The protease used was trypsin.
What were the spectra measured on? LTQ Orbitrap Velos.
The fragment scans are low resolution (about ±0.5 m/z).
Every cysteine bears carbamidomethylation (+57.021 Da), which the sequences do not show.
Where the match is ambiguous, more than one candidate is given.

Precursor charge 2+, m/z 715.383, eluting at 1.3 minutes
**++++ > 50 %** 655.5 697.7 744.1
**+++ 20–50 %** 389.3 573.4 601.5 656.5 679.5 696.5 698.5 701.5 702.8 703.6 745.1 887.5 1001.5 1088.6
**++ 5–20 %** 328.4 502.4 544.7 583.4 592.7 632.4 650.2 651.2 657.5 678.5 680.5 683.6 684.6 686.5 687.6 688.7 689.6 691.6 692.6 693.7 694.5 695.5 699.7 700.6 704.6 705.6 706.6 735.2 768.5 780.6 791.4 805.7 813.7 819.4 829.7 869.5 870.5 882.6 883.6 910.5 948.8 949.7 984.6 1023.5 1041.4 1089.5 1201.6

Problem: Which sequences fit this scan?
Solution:
#1 EVLSNWQALLEK - 99%

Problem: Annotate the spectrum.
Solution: 389.3 -> y3, 502.4 -> y4, 573.4 -> y5, 701.5 -> y6, 887.5 -> y7, 1001.5 -> y8, 1088.6 -> y9, 1201.6 -> y10, 601.5 -> y10²⁺, 869.5 -> y7-H2O, 910.5 -> b8-H2O, 1023.5 -> b9-H2O, 706.6 -> parent-H2O²⁺, 1089.5 -> y9 isotope